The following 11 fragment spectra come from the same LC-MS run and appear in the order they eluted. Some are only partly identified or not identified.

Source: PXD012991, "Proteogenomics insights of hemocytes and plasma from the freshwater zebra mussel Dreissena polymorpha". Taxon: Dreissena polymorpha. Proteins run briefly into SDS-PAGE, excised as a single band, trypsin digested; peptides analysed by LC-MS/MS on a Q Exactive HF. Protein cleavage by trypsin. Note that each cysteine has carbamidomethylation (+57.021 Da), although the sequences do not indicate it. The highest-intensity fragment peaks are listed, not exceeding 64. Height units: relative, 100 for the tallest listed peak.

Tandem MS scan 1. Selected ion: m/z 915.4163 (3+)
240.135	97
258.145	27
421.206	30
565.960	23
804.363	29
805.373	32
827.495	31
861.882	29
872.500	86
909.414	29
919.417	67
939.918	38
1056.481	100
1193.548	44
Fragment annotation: {"240.135": "b2-H2O", "258.145": "b2", "421.206": "b3", "804.363": "y15^2+", "805.373": "y7", "861.882": "y16^2+", "909.414": "p-NH3^3+", "919.417": "y8", "939.918": "y18^2+", "1056.481": "y9"}
Leading candidate: EKYEDSLGVN[+0.9840]GNGSVHHNSNNSLDR selected as M+1
Reliability: 0.85
Mods: deamidation on N10
Elemental formula: C111H171N37O45
Matched intensity: 72%
Protein's organism: Dreissena polymorpha

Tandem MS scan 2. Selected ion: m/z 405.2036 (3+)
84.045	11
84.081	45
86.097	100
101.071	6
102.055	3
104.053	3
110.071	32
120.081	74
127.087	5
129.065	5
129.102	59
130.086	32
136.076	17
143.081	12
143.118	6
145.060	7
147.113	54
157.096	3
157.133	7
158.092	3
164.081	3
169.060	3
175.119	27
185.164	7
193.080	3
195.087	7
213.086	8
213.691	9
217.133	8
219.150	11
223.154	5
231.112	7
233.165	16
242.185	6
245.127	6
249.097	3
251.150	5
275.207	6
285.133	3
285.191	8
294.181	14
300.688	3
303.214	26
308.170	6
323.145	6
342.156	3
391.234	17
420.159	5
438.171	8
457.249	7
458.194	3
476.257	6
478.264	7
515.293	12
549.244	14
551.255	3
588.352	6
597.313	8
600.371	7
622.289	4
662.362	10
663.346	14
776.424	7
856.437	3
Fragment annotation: {"84.045": "immonium Q-NH3", "84.081": "immonium K-NH3", "86.097": "immonium L/I", "101.071": "immonium Q", "110.071": "immonium H", "120.081": "immonium F", "129.102": "y1-H2O", "130.086": "y1-NH3", "145.060": "a2", "147.113": "y1", "217.133": "int(PF-CO)", "223.154": "int(HI-CO)", "245.127": "int(PF)", "251.150": "int(HI)", "294.181": "y2", "323.145": "int(GQH)", "391.234": "y3", "420.159": "b4-H2O", "438.171": "b4", "457.249": "y8^2+", "478.264": "y4", "551.255": "b5", "622.289": "b6", "663.346": "y6", "776.424": "y7"}
Leading candidate: N[+0.9840]GQHIANSPFK
Reliability: 0.95
Mods: deamidation on N1
Elemental formula: C53H80N16O17
Mass error: +0.2 ppm
Matched intensity: 65%
Protein's organism: Dreissena polymorpha

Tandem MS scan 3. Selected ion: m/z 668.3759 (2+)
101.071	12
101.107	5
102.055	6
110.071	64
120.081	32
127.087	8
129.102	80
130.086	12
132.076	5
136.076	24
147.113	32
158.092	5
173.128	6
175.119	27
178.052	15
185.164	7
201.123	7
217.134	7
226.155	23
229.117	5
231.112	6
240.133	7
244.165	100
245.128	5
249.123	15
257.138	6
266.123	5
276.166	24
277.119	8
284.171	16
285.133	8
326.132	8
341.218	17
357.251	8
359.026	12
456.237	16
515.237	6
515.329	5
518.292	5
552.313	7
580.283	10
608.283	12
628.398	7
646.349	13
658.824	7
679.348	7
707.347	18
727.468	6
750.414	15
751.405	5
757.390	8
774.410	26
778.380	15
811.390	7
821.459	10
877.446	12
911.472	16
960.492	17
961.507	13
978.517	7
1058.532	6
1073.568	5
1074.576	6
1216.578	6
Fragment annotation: {"101.071": "immonium Q", "101.107": "immonium K", "110.071": "immonium H", "129.102": "y1-H2O", "130.086": "y1-NH3", "147.113": "y1", "201.123": "a2", "226.155": "y2-H2O", "229.117": "b2", "244.165": "y2", "357.251": "y3", "580.283": "a5", "608.283": "b5", "628.398": "y6", "679.348": "a6", "707.347": "b6", "727.468": "y7", "778.380": "b7", "877.446": "b8", "960.492": "b9-H2O", "978.517": "b9", "1073.568": "b10-H2O", "1074.576": "b10-NH3"}
Leading candidate: IDQNHVAVTLPK selected as M+1
Reliability: 0.99
Mods: none
Elemental formula: C59H99N17O18
Matched intensity: 51%

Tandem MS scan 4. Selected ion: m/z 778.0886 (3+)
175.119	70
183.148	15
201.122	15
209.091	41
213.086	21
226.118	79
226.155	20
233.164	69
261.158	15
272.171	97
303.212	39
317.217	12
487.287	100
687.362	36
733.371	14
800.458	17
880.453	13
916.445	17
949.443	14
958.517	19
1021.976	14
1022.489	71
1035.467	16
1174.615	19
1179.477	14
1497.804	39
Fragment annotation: {"233.164": "a2", "261.158": "b2", "487.287": "y4", "687.362": "y6", "800.458": "y7", "958.517": "y9", "1174.615": "y11", "1497.804": "y14"}
Leading candidate: IFDTQTKPLLSESALAEPKDK selected as M+1
Reliability: 0.90
Mods: none
Elemental formula: C104H171N25O35
Matched intensity: 35%

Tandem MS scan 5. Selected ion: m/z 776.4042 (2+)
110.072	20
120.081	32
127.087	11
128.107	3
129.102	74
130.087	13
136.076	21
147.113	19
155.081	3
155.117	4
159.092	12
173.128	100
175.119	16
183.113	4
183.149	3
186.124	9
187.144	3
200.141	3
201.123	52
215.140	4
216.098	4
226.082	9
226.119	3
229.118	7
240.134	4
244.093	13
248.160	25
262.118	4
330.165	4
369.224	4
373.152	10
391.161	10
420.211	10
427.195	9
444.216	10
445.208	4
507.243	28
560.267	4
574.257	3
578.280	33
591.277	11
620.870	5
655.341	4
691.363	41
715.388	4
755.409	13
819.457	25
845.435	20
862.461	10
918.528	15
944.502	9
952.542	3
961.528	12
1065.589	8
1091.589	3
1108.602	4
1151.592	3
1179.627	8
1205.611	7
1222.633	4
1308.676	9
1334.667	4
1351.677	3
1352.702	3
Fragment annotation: {"120.081": "immonium F", "129.102": "y1-H2O", "130.087": "y1-NH3", "147.113": "y1", "173.128": "a2", "183.113": "b2-H2O", "201.123": "b2", "216.098": "int(ASG)", "226.082": "int(EN-H2O)", "229.118": "int(VE)", "244.093": "int(EN)", "248.160": "y2", "262.118": "int(NF)", "330.165": "b3", "373.152": "int(ENF-H2O)", "391.161": "int(ENF)", "420.211": "y4", "444.216": "b4", "507.243": "y5", "560.267": "y6-H2O", "574.257": "b5-NH3", "578.280": "y6", "591.277": "b5", "691.363": "y7", "845.435": "y8-NH3", "862.461": "y8", "944.502": "y9-NH3", "961.528": "y9", "1091.589": "y10-NH3", "1108.602": "y10", "1205.611": "y11-NH3", "1222.633": "y11", "1334.667": "y12-NH3", "1351.677": "y12"}
Leading candidate: TVENFVK[+43.0058]LASGDTK
Reliability: 0.90
Mods: carbamylation on K7
Elemental formula: C67H110N18O24
Mass error: -0.1 ppm
Matched intensity: 71%
Protein's organism: Dreissena polymorpha

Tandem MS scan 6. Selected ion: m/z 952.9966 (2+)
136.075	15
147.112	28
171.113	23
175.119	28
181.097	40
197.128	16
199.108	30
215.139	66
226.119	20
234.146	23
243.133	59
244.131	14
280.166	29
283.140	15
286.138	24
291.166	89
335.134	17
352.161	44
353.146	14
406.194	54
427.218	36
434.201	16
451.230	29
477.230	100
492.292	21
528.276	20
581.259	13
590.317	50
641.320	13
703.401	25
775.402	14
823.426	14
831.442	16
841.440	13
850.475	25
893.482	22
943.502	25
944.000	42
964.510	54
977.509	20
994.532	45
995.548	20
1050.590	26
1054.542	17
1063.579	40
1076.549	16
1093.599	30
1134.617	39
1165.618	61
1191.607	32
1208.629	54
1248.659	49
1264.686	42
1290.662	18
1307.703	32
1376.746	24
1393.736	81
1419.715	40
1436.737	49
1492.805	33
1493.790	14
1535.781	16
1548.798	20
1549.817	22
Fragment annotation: {"147.112": "y1", "171.113": "int(LG)", "215.139": "a2", "234.146": "y2", "243.133": "b2", "244.131": "int(DK)", "286.138": "int(LGD)", "291.166": "y3", "406.194": "y4", "477.230": "y5", "528.276": "b5", "590.317": "y6", "703.401": "y7", "823.426": "b8-H2O", "831.442": "y16^2+", "841.440": "b8", "850.475": "y8", "943.502": "p-H2O^2+", "944.000": "p-NH3^2+", "964.510": "y9", "1054.542": "b10", "1063.579": "y10", "1134.617": "y11", "1248.659": "y12", "1376.746": "y13", "1548.798": "y15"}
Leading candidate: ELLGDKNAVNFLIADGSK selected as M+1
Reliability: 0.90
Mods: none
Elemental formula: C84H138N22O28
Matched intensity: 47%

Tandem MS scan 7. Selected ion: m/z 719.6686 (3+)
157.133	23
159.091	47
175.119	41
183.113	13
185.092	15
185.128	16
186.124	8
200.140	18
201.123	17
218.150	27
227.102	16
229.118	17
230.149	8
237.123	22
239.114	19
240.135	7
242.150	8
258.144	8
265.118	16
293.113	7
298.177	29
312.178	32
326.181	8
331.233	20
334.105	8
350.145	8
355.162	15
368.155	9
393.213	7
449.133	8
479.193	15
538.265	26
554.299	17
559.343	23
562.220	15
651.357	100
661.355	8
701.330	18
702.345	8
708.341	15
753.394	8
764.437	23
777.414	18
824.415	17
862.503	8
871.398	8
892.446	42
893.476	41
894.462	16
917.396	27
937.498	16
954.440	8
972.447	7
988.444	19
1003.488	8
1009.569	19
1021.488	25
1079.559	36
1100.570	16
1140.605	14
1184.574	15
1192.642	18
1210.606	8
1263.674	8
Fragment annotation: {"159.091": "immonium W", "200.140": "y2-H2O", "201.123": "y2-NH3", "218.150": "y2", "230.149": "b2", "331.233": "y3", "334.105": "int(DSM)", "393.213": "b3", "449.133": "int(DSMD)", "479.193": "int(YWE)", "559.343": "y5", "708.341": "b5", "777.414": "y7", "871.398": "b6", "892.446": "y8", "954.440": "b7-H2O", "972.447": "b7", "1003.488": "y9-H2O", "1021.488": "y9"}
Leading candidate: TKYWEYTYEDSMDLIAK selected as M+1
Reliability: 0.99
Mods: none
Elemental formula: C99H142N20O32S
Matched intensity: 28%

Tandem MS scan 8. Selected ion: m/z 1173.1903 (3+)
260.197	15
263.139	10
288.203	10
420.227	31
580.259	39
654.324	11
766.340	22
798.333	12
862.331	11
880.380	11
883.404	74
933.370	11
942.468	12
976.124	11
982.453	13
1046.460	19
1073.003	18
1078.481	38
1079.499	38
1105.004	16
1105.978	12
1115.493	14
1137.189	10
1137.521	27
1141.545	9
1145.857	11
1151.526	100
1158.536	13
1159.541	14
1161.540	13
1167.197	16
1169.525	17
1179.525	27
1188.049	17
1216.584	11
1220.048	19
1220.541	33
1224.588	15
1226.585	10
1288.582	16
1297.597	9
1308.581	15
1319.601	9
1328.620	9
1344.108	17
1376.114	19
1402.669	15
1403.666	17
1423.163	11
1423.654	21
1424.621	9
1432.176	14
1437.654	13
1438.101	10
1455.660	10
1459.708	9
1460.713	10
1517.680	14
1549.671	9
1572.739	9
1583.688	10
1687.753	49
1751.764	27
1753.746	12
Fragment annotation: {"260.197": "y2", "420.227": "y3", "580.259": "y4", "766.340": "y5", "880.380": "y6", "883.404": "y14^2+", "1078.481": "y8", "1105.978": "y18-H2O^2+", "1179.525": "y9", "1220.541": "b21^2+", "1308.581": "y10", "1319.601": "b23^2+", "1549.671": "b26^2+"}
Leading candidate: [+43.0058]-ANM[+15.9949]TDRDAIIEAYNDVRSDETPTNWCCLK
Reliability: 0.25

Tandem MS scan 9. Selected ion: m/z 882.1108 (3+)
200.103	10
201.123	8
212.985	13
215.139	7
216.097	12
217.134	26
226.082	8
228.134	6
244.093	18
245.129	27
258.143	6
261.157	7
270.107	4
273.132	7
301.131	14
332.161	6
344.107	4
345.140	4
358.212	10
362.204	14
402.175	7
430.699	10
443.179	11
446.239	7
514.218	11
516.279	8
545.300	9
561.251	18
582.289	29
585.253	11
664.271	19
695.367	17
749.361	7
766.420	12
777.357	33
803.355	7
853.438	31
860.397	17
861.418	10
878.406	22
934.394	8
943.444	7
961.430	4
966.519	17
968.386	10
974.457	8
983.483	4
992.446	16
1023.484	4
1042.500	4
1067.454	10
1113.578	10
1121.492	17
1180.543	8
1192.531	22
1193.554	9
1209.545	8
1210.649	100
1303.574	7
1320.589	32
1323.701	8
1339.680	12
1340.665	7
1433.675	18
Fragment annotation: {"200.103": "int(AQ)", "201.123": "int(IS)", "215.139": "int(IT)", "216.097": "int(TN)", "217.134": "int(PF-CO)", "226.082": "int(NE-H2O)", "244.093": "int(NE)", "245.129": "int(PF)", "258.143": "y2-NH3", "273.132": "a2", "301.131": "b2", "345.140": "int(TNE)", "358.212": "int(IPF)", "362.204": "y3", "402.175": "b3", "430.699": "b7-H2O^2+", "516.279": "int(PFISA)", "561.251": "b9^2+", "582.289": "y5", "664.271": "b5", "695.367": "y6", "749.361": "a6", "766.420": "y7", "777.357": "b6", "853.438": "y8", "860.397": "b7-H2O", "878.406": "b7", "966.519": "y9", "992.446": "b8", "1113.578": "y10", "1121.492": "b9", "1192.531": "b10", "1210.649": "y11", "1303.574": "b11-NH3", "1320.589": "b11", "1433.675": "b12"}
Leading candidate: HYTFDITNEAQIPFISAIGYSQK selected as M+1
Reliability: 0.99
Mods: none
Elemental formula: C122H179N29O37
Matched intensity: 75%
Protein's organism: Dreissena polymorpha

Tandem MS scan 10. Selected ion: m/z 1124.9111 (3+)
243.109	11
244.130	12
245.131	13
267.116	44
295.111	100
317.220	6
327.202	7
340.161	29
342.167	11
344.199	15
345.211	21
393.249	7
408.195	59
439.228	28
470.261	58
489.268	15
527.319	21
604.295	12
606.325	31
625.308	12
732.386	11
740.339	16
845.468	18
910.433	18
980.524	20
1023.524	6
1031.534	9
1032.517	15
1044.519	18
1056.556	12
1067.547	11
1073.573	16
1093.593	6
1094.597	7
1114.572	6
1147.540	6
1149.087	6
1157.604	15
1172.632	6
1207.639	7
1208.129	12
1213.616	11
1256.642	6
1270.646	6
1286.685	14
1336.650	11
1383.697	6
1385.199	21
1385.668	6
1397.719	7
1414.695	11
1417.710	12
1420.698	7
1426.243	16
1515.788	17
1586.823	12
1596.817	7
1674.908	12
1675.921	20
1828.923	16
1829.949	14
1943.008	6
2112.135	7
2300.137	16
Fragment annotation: {"243.109": "int(NQ)", "244.130": "int(KD)", "245.131": "y5^2+", "267.116": "a2", "295.111": "b2", "317.220": "y3", "340.161": "int(PNQ)", "408.195": "b3", "439.228": "int(PNQV)", "489.268": "y5", "604.295": "y6", "625.308": "int(PNQVW)", "732.386": "b6", "845.468": "y8", "1056.556": "y20^2+", "1073.573": "y10", "1172.632": "y11", "1256.642": "y23^2+", "1286.685": "y12", "1397.719": "y13-NH3", "1417.710": "y26-NH3^2+", "1426.243": "y26^2+", "1515.788": "y14", "1586.823": "y15", "1828.923": "y17", "2112.135": "y20"}
Leading candidate: YMLLPNQVWDGIINQATQNVEVLKDGDAVK selected as M+1
Reliability: 0.40
Close rivals: YMLLPN[+0.9840]QVWDGIINQATQNVEVLKDGDAVK 0.35; YMLLPNQ[+0.9840]VWDGIINQATQNVEVLKDGDAVK 0.10
Protein's organism: Dreissena polymorpha

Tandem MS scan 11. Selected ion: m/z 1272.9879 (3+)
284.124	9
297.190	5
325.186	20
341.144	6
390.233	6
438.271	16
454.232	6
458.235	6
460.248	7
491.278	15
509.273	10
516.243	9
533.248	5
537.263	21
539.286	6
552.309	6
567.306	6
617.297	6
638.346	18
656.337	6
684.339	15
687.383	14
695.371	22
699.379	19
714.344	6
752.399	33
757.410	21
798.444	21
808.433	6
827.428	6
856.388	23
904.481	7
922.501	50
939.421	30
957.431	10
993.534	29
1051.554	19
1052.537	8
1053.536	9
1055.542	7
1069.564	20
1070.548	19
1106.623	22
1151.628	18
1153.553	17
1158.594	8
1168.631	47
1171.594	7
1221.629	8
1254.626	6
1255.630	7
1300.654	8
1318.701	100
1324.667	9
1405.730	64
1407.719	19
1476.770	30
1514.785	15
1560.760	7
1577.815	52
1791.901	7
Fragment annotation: {"284.124": "int(PAD)", "325.186": "int(PAGV)", "341.144": "int(PADG)", "390.233": "y4", "438.271": "int(PAGVI)", "454.232": "int(PDLAG)", "491.278": "y5", "516.243": "int(PVFGD)", "537.263": "int(PADGPV)", "539.286": "b6", "617.297": "int(PVFGDT)", "638.346": "y6", "695.371": "b8", "752.399": "y7", "904.481": "b10-H2O", "922.501": "b10", "993.534": "y10", "1051.554": "b11-H2O", "1052.537": "b11-NH3", "1053.536": "b11-NH3 isotope", "1069.564": "b11", "1106.623": "y11", "1168.631": "b12", "1221.629": "y12", "1318.701": "y13", "1405.730": "y14", "1476.770": "y15", "1577.815": "y16"}
Leading candidate: EAGLPAGVINFVPADGPVFGDTITASPDLAGINFTGSVK selected as M+2
Reliability: 0.90
Mods: none
Elemental formula: C173H268N42O55
Matched intensity: 64%